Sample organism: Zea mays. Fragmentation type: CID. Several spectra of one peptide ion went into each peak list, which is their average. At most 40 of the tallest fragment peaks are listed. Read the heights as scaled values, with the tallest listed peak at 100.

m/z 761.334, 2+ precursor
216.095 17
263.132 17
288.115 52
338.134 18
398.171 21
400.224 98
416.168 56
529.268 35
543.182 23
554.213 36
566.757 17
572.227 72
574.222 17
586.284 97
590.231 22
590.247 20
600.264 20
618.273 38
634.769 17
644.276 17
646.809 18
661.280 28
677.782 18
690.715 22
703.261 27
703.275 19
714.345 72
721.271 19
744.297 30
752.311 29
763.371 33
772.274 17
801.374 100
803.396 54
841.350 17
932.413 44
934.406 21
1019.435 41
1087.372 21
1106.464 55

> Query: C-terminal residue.
That is arginine (R).

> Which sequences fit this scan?
(ac)-SASQSSMSGAGEPGAR (99%)

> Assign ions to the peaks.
{"internal-SQ": 216.095, "b3": 288.115, "b4-H2O": 398.171, "y4": 400.224, "b4": 416.168, "y5": 529.268, "b6-H2O": 572.227, "y6": 586.284, "b6": 590.247, "y14²⁺": 661.280, "b7-H2O": 703.275, "y8": 714.345, "b7": 721.271, "p-H2O²⁺": 752.311, "y9": 801.374, "y10": 932.413, "y11": 1019.435, "y12": 1106.464}

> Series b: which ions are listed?
b3, b4, b6 and b7.

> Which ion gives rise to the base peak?
Ion: y9. m/z: 801.374. Corresponds to the last 9 residues (SGAGEPGAR), charge 1+.

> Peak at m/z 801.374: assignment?
The ion at m/z 801.374 is y9, corresponding to the last 9 residues (SGAGEPGAR), charge 1+.

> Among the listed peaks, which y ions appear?
y4, y5, y6, y8, y9, y10, y11, y12 and y14.